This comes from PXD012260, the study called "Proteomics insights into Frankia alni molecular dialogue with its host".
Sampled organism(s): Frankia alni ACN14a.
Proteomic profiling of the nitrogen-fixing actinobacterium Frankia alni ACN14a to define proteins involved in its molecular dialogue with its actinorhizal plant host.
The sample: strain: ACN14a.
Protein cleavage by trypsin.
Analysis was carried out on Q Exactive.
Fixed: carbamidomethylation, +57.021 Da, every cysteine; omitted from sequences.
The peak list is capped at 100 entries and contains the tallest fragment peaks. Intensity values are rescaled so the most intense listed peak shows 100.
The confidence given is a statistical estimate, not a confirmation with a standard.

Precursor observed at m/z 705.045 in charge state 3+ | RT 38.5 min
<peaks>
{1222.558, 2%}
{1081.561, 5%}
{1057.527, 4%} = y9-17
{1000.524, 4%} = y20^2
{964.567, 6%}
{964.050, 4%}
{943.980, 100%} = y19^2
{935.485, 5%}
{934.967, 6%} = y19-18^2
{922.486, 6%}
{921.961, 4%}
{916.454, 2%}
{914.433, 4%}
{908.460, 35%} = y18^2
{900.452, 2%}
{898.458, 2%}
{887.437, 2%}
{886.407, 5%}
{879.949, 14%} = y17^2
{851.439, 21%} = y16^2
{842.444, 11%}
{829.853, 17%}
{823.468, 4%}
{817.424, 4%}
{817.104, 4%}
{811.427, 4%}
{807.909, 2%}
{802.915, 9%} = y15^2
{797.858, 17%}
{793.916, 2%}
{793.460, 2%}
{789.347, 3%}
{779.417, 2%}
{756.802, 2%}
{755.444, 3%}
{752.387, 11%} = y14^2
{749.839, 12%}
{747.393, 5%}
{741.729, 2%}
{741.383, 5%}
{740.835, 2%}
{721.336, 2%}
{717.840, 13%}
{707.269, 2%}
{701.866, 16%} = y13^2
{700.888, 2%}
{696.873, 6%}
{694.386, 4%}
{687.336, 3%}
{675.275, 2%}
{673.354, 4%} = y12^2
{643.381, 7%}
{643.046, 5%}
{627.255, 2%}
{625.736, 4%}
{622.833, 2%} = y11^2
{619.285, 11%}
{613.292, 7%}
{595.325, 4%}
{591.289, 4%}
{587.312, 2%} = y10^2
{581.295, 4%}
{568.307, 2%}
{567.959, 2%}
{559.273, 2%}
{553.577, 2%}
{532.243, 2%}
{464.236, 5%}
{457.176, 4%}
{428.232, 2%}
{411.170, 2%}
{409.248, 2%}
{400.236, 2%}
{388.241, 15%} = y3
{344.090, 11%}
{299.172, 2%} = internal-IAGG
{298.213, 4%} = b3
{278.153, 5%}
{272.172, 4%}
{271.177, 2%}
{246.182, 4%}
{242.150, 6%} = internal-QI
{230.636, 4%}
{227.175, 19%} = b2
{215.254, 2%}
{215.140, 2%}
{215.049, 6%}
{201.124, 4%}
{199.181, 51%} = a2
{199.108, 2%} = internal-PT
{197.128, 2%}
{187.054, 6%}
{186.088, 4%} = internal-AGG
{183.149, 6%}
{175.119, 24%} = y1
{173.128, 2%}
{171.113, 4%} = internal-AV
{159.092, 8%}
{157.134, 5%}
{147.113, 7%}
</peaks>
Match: LIAGGPTTGTAVAVCQIDGRR (99%)
Mods: only the fixed ones
Elemental formula: C88H153N29O29S
Calculated mass: 2112.1110 Da
Matched intensity: 52%
Backbone bonds with an ion: 13 of 20
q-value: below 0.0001
Protein match: Pyridoxamine 5'-phosphate oxidase N-terminal domain-containing protein (FRAAL1971, Q0RPB2)
Observed mass: 2112.113 Da
Order not shown by the fragments: V12-D18, G19-R20